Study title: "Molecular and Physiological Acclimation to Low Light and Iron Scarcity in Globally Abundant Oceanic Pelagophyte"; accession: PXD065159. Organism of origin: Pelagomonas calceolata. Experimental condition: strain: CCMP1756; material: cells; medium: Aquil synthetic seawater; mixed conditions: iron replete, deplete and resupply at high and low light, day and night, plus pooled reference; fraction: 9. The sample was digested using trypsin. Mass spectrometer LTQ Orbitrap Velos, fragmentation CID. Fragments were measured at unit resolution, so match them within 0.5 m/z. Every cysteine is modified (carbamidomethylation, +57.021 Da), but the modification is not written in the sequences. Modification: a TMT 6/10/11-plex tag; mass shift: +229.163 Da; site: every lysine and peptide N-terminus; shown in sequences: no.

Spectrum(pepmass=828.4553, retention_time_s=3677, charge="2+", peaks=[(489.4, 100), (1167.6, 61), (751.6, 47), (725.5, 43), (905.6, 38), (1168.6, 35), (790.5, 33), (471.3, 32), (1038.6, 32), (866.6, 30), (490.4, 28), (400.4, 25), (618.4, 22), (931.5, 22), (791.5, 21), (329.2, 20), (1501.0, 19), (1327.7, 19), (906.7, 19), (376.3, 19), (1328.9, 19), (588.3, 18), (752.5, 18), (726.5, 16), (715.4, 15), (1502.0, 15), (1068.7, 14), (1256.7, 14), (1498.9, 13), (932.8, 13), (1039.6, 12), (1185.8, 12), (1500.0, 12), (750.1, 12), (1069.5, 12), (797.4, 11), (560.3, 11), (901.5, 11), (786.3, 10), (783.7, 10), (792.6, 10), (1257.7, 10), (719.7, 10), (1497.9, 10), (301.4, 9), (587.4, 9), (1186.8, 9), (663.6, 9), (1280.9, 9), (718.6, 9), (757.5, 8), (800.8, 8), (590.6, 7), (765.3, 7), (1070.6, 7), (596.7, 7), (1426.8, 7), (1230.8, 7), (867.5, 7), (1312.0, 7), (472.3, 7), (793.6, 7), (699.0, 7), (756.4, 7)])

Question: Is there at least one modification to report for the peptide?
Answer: No, none to report.

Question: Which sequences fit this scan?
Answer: VAAFGDDFDLK, probability 0.99

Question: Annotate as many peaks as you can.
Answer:
ion	m/z
y1	376.3
y2	489.4
y4	751.6
y5	866.6
y7	1038.6
y9	1256.7
y10	1327.7
b1	329.2
b2	400.4
b3	471.3
b4	618.4
b6	790.5
b7	905.6
b9	1167.6
y3-NH3	587.4
a1	301.4
a4	590.6
y2 isotope	490.4
y4 isotope	752.5
b6 isotope	791.5
y5 isotope	867.5
b7 isotope	906.7
y7 isotope	1039.6
b9 isotope	1168.6
y9 isotope	1257.7

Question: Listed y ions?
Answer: y1, y2, y4, y5, y7, y9 and y10.

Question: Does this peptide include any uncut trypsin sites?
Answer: Zero.

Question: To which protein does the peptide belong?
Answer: Uncharacterized protein (PECAL_3P02120, A0A8J2SEL4), residues 189 to 199.